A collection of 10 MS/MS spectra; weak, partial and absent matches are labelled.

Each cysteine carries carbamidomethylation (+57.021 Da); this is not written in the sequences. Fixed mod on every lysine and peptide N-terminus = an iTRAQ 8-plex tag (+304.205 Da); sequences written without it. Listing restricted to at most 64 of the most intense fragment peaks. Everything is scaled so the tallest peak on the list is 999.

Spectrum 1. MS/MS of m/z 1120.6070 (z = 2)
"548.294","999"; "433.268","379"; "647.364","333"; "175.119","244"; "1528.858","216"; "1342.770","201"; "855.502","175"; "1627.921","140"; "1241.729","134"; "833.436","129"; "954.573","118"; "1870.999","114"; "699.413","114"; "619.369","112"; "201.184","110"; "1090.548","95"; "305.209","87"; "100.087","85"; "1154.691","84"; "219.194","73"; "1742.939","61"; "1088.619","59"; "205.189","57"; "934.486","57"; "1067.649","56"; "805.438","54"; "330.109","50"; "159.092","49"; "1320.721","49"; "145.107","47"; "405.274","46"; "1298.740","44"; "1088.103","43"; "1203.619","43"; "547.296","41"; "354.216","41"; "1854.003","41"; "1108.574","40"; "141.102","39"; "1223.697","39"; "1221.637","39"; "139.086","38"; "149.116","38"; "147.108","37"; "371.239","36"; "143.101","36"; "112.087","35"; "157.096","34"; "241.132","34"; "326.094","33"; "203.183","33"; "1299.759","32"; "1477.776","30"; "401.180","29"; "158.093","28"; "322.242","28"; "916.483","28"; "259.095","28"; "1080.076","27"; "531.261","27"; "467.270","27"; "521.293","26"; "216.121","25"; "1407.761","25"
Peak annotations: 175.119 -> y1, 433.268 -> b1, 548.294 -> b2, 647.364 -> b3, 833.436 -> b4, 934.486 -> b5, 1108.574 -> b7, 1221.637 -> b8, 1320.721 -> b9, 158.093 -> y1-NH3, 371.239 -> y3-CH4SO, 699.413 -> y7-CH4SO, 855.502 -> y9-CH4SO, 954.573 -> y10-CH4SO, 1067.649 -> y11-CH4SO, 1154.691 -> y12-CH4SO, 1342.770 -> y14-CH4SO, 1742.939 -> y17-CH4SO, 531.261 -> b2-NH3, 916.483 -> b5-H2O, 1090.548 -> b7-H2O, 1203.619 -> b8-H2O, 405.274 -> a1, 619.369 -> a3, 1088.103 -> p-CH4SO 2+, 157.096 -> VG internal, 401.180 -> DVW internal, 112.087 -> imm. R-NH3, 159.092 -> imm. W, 305.209 -> tag ion
Top candidate: QDVWTSSIVGVGGTILM[Oxidation]R with an M+1 precursor (99%)
Mods: oxidation on M17
Molecular formula: C91[13C]7H163N26[15N]O30S

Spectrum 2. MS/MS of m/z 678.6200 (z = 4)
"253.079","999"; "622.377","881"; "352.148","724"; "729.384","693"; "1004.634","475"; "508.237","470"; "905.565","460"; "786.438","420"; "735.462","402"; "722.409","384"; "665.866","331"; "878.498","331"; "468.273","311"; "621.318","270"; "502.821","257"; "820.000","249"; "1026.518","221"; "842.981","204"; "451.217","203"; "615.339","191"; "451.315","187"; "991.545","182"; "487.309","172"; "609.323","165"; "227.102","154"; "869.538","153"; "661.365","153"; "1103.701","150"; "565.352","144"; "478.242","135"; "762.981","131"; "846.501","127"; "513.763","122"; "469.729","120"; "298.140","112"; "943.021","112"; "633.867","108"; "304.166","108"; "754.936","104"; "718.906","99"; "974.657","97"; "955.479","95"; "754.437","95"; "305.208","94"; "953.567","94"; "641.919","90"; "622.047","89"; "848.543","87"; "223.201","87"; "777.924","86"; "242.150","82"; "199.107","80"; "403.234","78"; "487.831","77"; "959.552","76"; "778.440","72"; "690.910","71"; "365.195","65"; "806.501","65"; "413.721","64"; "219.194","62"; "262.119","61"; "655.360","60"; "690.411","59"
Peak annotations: 487.309 -> y4, 609.323 -> y11 2+, 665.866 -> y12 2+, 722.409 -> y13 2+, 786.438 -> y14 2+, 842.981 -> y15 2+, 878.498 -> y16 2+, 943.021 -> y17 2+, 991.545 -> y18 2+, 661.365 -> y18 3+, 468.273 -> b1, 615.339 -> b2, 729.384 -> b3, 955.479 -> b5, 1026.518 -> b6, 633.867 -> y12-CH4SO 2+, 690.411 -> y13-CH4SO 2+, 754.437 -> y14-CH4SO 2+, 777.924 -> y14-NH3 2+, 846.501 -> y16-CH4SO 2+, 959.552 -> y18-CH4SO 2+, 298.140 -> PEA internal, 690.910 -> y13-CH4SO 2+ iso1, 754.936 -> y14-CH4SO 2+ iso1
Top candidate: YFNPEAIQILIQM[Oxidation]GVAN[Deamidated]GVRR with an M+1 precursor (65%); YFNPEAIQILIQ[Deamidated]M[Oxidation]GVANGVRR with an M+1 precursor (25%)
Species: Phaeodactylum tricornutum

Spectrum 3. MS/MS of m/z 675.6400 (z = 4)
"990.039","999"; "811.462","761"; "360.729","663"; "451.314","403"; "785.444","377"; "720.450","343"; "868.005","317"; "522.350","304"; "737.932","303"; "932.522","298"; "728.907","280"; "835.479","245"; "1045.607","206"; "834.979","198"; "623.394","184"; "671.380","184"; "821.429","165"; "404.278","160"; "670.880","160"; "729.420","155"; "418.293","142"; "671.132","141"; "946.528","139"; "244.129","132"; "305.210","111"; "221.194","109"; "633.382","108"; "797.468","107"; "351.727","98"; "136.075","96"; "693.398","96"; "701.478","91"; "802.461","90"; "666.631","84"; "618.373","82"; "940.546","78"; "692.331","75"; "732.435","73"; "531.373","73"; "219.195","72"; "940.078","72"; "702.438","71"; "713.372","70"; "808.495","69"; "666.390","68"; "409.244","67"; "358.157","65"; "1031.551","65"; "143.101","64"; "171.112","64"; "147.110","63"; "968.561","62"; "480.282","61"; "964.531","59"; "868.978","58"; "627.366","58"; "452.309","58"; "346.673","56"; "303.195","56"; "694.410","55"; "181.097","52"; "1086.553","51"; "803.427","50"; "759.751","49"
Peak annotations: 451.314 -> y1, 522.350 -> y2, 623.394 -> y3, 720.450 -> y4, 360.729 -> y4 2+, 835.479 -> y5, 964.531 -> y6, 418.293 -> b1, 531.373 -> b2, 701.478 -> b4, 694.410 -> b10 2+, 737.932 -> b11 2+, 811.462 -> b12 2+, 868.005 -> b13 2+, 932.522 -> b14 2+, 990.039 -> b15 2+, 303.195 -> y3-H2O 2+, 702.438 -> y4-H2O, 351.727 -> y4-H2O 2+, 409.244 -> y5-H2O 2+, 946.528 -> y6-H2O, 728.907 -> b11-H2O 2+, 729.420 -> b11-NH3 2+, 802.461 -> b12-H2O 2+, 670.880 -> p-H2O 4+, 671.132 -> p-NH3 4+, 171.112 -> LG internal, 358.157 -> IED internal, 305.210 -> tag ion, 671.380 -> p-NH3 4+ iso1
Top candidate: LLGIISNRDTSFIEDPTAK with an M+1 precursor (99%)
Mods: only the fixed ones
Molecular formula: C106[13C]14H200N30[15N]2O37
Species: Phaeodactylum tricornutum

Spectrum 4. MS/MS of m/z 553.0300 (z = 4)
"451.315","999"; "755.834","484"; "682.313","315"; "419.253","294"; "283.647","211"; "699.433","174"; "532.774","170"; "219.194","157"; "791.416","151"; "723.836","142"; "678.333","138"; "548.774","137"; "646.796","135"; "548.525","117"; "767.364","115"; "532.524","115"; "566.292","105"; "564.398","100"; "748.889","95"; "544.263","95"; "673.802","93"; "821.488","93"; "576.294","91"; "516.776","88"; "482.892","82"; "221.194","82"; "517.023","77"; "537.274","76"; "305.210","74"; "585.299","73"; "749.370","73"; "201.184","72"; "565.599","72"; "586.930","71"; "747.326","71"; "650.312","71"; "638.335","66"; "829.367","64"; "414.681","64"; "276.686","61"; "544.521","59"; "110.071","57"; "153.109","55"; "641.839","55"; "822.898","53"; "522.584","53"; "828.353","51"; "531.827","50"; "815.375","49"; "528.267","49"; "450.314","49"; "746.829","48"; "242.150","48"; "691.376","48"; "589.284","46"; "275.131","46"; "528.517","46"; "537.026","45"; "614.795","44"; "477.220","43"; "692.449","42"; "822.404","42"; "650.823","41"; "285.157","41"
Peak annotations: 451.315 -> y1, 276.686 -> y2 2+, 699.433 -> y3, 516.776 -> y6 2+, 585.299 -> y7 2+, 641.839 -> y8 2+, 691.376 -> y9 2+, 748.889 -> y10 2+, 419.253 -> b1, 828.353 -> b4, 589.284 -> b7 2+, 646.796 -> b8 2+, 682.313 -> b9 2+, 755.834 -> b10 2+, 829.367 -> b11 2+, 576.294 -> y7-H2O 2+, 673.802 -> b9-NH3 2+, 746.829 -> b10-H2O 2+, 747.326 -> b10-NH3 2+, 537.026 -> p-CH4SO 4+, 548.525 -> p-H2O 4+, 548.774 -> p-NH3 4+, 110.071 -> imm. H, 305.210 -> tag ion, 537.274 -> p-CH4SO 4+ iso1
Top candidate: NMM[Dioxidation]DVIHDAM[Oxidation]FTK (50%); NM[Dioxidation]MDVIHDAM[Oxidation]FTK (40%)
Localization is not certain.
Species: Phaeodactylum tricornutum

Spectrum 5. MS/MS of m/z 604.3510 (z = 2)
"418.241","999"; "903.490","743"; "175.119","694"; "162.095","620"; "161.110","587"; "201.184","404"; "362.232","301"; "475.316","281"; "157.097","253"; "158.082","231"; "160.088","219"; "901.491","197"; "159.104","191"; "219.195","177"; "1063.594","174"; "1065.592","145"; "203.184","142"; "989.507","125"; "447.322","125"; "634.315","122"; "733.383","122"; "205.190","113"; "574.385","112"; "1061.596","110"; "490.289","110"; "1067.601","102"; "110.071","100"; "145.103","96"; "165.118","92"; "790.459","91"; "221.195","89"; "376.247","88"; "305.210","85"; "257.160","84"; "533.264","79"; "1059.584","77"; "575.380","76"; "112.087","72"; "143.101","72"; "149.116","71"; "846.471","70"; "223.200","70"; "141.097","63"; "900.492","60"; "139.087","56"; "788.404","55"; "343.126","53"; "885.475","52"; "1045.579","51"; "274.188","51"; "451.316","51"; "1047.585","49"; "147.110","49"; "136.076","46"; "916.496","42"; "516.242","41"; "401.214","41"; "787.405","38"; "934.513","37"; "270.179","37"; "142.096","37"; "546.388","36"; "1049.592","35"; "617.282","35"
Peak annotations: 175.119 -> y1, 274.188 -> y2, 418.241 -> y4, 533.264 -> y5, 634.315 -> y6, 733.383 -> y7, 846.471 -> y8, 362.232 -> b1, 475.316 -> b2, 574.385 -> b3, 790.459 -> b5, 934.513 -> b7, 257.160 -> y2-NH3, 401.214 -> y4-NH3, 516.242 -> y5-NH3, 617.282 -> y6-NH3, 916.496 -> b7-H2O, 447.322 -> a2, 546.388 -> a3, 112.087 -> imm. R-NH3, 305.210 -> tag ion
Top candidate: GLVTDGSVR (99%)
Mods: only the fixed ones
Molecular formula: C44[13C]7H90N15[15N]O17
Species: Phaeodactylum tricornutum
Cleavage: one end was not made by the enzyme

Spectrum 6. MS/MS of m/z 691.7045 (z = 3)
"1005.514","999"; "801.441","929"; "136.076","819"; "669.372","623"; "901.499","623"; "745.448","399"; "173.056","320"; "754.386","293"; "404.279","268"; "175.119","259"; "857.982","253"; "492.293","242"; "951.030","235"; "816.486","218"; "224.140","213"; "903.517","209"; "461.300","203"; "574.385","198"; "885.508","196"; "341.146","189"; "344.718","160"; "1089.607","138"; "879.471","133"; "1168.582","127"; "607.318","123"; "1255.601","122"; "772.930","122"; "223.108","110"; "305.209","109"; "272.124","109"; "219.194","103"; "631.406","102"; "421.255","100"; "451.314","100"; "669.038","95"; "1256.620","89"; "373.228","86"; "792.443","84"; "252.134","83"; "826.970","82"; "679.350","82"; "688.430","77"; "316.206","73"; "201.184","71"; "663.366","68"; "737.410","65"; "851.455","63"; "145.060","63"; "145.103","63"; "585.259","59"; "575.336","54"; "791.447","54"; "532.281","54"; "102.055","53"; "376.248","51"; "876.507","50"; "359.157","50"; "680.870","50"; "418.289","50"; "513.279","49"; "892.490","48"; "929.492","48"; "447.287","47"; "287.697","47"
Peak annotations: 175.119 -> y1, 404.279 -> b1, 688.430 -> b4, 344.718 -> b4 2+, 745.448 -> b5, 373.228 -> b5 2+, 816.486 -> b6, 903.517 -> b7, 885.508 -> b7-H2O, 102.055 -> imm. E, 136.076 -> imm. Y, 305.209 -> tag ion
Top candidate: VRGAGASSASSAYENLAR with an M+2 precursor (55%)

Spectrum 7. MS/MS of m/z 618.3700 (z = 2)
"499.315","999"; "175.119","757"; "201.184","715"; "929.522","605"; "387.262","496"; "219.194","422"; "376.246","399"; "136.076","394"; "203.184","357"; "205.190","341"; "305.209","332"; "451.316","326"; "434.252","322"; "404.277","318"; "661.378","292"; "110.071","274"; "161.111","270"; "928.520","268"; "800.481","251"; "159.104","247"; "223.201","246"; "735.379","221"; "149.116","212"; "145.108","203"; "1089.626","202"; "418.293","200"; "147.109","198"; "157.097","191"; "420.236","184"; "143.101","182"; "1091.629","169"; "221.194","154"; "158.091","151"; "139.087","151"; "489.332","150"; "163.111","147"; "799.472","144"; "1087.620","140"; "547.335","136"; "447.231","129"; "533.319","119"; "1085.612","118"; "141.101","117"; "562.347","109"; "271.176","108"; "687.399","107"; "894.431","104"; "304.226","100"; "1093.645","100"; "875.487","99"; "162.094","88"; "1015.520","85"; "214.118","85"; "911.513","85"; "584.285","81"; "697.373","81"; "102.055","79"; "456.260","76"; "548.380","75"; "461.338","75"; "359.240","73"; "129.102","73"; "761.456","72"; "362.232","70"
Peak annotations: 175.119 -> y1, 359.240 -> y3, 799.472 -> y7, 434.252 -> b1, 547.335 -> b2, 661.378 -> b3, 158.091 -> y1-NH3, 271.176 -> y2-NH3, 102.055 -> imm. E, 305.209 -> tag ion, 800.481 -> y7 iso1
Top candidate: ELNVNAIR with an M+3 precursor (95%)
Mods: only the fixed ones
Molecular formula: C46[13C]7H93N16[15N]O16
Species: Phaeodactylum tricornutum

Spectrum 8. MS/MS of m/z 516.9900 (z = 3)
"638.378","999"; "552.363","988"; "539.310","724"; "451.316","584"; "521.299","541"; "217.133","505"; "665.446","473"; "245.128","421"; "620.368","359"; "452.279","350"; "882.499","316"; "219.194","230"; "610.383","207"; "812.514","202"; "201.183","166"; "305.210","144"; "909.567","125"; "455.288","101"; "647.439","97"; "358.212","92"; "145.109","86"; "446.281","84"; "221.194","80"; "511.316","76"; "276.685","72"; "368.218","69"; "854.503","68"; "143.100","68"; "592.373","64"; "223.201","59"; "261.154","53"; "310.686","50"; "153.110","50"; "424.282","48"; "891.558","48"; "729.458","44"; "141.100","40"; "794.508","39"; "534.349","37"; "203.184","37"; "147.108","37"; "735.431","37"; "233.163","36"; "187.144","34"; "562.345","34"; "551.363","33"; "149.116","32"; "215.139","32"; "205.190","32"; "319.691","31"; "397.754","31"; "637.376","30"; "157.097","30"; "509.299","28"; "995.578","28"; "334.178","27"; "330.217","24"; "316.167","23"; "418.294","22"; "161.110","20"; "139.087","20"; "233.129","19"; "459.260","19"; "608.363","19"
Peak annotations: 451.316 -> y1, 552.363 -> y2, 276.685 -> y2 2+, 665.446 -> y3, 812.514 -> y4, 909.567 -> y5, 455.288 -> y5 2+, 452.279 -> b1, 539.310 -> b2, 638.378 -> b3, 735.431 -> b4, 882.499 -> b5, 995.578 -> b6, 534.349 -> y2-H2O, 647.439 -> y3-H2O, 794.508 -> y4-H2O, 397.754 -> y4-H2O 2+, 891.558 -> y5-H2O, 446.281 -> y5-H2O 2+, 521.299 -> b2-H2O, 620.368 -> b3-H2O, 424.282 -> a1, 511.316 -> a2, 610.383 -> a3, 854.503 -> a5, 187.144 -> LT-CO internal, 215.139 -> LT internal, 217.133 -> PF-CO internal, 245.128 -> PF internal, 358.212 -> PFL internal, 459.260 -> PFLT internal, 305.210 -> tag ion
Top candidate: FSVPFLTK with an M+2 precursor (99%)
Mods: only the fixed ones
Molecular formula: C61[13C]14H119N15[15N]2O17
Species: Phaeodactylum tricornutum

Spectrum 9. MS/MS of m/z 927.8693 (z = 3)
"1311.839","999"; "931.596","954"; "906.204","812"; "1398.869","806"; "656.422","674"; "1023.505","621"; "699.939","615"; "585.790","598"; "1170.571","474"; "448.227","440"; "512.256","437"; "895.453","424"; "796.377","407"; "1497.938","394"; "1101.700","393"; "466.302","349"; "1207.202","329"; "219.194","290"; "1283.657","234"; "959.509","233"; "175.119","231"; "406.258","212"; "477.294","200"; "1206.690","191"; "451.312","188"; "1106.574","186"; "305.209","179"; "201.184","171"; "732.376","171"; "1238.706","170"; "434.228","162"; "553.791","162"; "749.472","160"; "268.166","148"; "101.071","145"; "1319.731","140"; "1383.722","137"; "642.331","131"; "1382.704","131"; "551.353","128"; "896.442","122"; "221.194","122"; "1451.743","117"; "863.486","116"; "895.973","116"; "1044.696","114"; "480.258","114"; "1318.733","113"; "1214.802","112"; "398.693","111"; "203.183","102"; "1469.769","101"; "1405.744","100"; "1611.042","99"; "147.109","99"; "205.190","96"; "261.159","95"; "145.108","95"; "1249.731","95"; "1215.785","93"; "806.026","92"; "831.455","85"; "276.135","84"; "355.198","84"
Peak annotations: 175.119 -> y1, 931.596 -> y5, 466.302 -> y5 2+, 1101.700 -> y7, 551.353 -> y7 2+, 1311.839 -> y9, 656.422 -> y9 2+, 1398.869 -> y10, 699.939 -> y10 2+, 1497.938 -> y11, 749.472 -> y11 2+, 406.258 -> b1, 477.294 -> b2, 261.159 -> FL internal, 268.166 -> PLG internal, 276.135 -> QF internal, 355.198 -> SPLG internal, 101.071 -> imm. Q
Top candidate: TAGMDLQFLVSPLGLPQVKR with an M+3 precursor (70%); TAGMDLQ[Deamidated]FLVSPLGLPQVKR with an M+2 precursor (30%)
The 1 Da shift has two readings: isotope or deamidation.
Species: Phaeodactylum tricornutum

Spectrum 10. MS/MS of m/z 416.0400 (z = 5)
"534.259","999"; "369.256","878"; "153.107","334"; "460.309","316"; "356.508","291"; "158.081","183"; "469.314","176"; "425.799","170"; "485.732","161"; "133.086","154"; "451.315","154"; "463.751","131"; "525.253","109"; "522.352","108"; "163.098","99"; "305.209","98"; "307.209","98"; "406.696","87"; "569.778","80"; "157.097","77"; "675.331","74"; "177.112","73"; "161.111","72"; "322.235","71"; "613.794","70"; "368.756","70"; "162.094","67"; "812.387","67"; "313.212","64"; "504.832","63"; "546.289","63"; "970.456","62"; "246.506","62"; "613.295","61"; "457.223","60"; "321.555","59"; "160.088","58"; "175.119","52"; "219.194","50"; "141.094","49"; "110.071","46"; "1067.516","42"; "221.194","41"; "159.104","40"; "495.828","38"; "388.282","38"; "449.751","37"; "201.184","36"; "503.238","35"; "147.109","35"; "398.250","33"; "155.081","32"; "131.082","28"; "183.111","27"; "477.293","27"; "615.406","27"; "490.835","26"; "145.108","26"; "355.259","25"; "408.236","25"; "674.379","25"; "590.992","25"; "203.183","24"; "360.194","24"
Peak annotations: 175.119 -> y1, 546.289 -> y4, 675.331 -> y5, 812.387 -> y6, 406.696 -> y6 2+, 457.223 -> y7 2+, 970.456 -> y8, 485.732 -> y8 2+, 1067.516 -> y9, 534.259 -> y9 2+, 356.508 -> y9 3+, 569.778 -> y10 2+, 613.295 -> y11 2+, 369.256 -> b1 2+, 425.799 -> b2 2+, 469.314 -> b3 2+, 504.832 -> b4 2+, 525.253 -> y9-H2O 2+, 460.309 -> b3-H2O 2+, 495.828 -> b4-H2O 2+, 155.081 -> PG internal, 110.071 -> imm. H, 613.794 -> y11 2+ iso1
Top candidate: KLSAPGTHEELER with an M+1 precursor (99%)
Mods: only the fixed ones
Molecular formula: C76[13C]14H151N25[15N]2O28
Species: Phaeodactylum tricornutum

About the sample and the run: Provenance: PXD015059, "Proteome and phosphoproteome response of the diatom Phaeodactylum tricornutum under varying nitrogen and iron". The sample is from Phaeodactylum tricornutum. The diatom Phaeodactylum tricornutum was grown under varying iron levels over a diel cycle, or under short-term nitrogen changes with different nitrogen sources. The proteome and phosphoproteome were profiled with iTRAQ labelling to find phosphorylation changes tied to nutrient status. The proteins underwent trypsin digestion. Instrument for these spectra: LTQ Orbitrap Velos.